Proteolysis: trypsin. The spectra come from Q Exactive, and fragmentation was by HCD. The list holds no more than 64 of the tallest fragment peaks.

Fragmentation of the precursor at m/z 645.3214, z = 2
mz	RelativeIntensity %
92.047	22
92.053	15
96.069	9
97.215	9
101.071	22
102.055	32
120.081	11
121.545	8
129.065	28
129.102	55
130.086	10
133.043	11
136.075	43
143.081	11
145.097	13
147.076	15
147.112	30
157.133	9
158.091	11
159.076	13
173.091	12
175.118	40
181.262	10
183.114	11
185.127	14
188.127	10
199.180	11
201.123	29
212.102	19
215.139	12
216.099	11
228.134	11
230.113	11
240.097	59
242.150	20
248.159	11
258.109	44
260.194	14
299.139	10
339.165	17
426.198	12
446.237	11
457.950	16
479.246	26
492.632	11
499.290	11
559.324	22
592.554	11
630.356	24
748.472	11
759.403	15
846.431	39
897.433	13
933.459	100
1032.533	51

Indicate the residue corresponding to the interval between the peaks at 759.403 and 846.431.
The residue matching the gap of 87.028 is serine (S), residue mass 87.032.

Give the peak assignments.
y1 +R = 175.12 | y4 +EAA = 446.24 | y5 +L = 559.32 | y6 +A = 630.36 | y7 +E = 759.40 | y8 +S = 846.43 | y9 +S = 933.46 | y10 +V = 1032.53 | b2 +EQ = 258.11 | y1-NH3 = 158.09 | b2-H2O = 240.10 | b3-H2O = 339.17 | b4-H2O = 426.20 | a1 = 102.06 | a2 = 230.11 | internal AA = 143.08 | internal AL-CO = 157.13 | internal AL = 185.13 | internal QV = 228.13 | immonium Q = 101.07

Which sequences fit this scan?
EQVSSEALEAAR, probability 99%

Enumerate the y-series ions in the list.
y1, y4, y5, y6, y7, y8, y9 and y10.

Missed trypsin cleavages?
No missed cleavages.